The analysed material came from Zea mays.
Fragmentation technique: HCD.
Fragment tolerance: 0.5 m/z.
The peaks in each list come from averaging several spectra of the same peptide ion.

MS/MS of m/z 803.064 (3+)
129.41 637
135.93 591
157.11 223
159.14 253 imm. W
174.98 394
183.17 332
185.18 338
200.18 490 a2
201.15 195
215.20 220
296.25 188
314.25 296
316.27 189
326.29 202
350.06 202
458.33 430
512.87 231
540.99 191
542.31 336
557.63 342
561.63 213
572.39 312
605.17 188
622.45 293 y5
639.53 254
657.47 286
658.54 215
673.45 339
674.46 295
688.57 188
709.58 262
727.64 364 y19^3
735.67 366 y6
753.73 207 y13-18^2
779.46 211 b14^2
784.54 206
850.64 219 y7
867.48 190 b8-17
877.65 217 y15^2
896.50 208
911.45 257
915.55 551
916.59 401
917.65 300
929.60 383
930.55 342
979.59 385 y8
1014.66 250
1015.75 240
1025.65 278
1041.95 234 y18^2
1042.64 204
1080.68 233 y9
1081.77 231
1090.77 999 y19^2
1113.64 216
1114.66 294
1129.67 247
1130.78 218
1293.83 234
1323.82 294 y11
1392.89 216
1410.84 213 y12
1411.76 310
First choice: NLPSELDDISGWTEDLFTARK [0.99]
Intensity explained: 27%
Backbone bonds with an ion: 10 of 20
Stretches of unproven order: N1-L2, S4-L6, D7-I9, G11-W12, F17-K21